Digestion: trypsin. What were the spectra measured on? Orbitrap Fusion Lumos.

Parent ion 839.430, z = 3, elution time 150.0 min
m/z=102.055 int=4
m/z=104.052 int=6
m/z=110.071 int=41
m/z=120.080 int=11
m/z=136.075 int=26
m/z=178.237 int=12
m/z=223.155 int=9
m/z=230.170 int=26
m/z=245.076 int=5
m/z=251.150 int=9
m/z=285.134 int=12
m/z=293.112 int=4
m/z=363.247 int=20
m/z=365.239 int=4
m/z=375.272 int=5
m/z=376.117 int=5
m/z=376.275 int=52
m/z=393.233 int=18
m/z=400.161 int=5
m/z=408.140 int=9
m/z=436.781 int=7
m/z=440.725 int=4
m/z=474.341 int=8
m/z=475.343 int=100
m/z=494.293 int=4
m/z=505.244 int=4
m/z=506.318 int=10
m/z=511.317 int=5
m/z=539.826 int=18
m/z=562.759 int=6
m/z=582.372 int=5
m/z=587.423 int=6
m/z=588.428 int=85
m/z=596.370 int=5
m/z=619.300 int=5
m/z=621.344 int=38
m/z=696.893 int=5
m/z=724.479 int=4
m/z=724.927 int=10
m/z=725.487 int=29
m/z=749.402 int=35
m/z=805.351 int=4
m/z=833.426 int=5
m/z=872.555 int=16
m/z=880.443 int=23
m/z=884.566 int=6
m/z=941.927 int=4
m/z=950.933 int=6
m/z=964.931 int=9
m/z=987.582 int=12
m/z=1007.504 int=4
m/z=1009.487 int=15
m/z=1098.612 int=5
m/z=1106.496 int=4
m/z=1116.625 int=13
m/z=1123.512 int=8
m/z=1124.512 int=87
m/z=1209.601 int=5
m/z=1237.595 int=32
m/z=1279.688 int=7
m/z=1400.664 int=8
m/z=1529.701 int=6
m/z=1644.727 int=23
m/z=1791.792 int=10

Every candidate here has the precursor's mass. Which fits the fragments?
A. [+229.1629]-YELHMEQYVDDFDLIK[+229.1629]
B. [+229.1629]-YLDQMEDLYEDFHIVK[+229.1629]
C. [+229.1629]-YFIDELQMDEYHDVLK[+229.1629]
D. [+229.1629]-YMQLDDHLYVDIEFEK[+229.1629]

It is B, [+229.1629]-YLDQMEDLYEDFHIVK[+229.1629].

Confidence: 0.99
Marked peaks:
ion	m/z
imm E	102.055
imm M	104.052
imm H	110.071
imm F	120.080
imm Y	136.075
internal HI-CO	223.155
tag ion	230.170
internal ED	245.076
internal HI	251.150
internal FH	285.134
internal YE	293.112
y4^2	363.247
a1	365.239
internal MED	376.117
y1	376.275
b1	393.233
internal DFH	400.161
internal YED	408.140
y5^2	436.781
y2	475.343
y6^2	494.293
b2	506.318
y3	588.428
b3	621.344
y9^2	696.893
y4	725.487
b4	749.402
p-H2O^3	833.426
y5	872.555
b5	880.443
b13^2	964.931
y6	987.582
b6	1009.487
y7-H2O	1098.612
b7-H2O	1106.496
y7	1116.625
b7	1124.512
a8	1209.601
b8	1237.595
y8	1279.688
b9	1400.664
b10	1529.701
b11	1644.727
b12	1791.792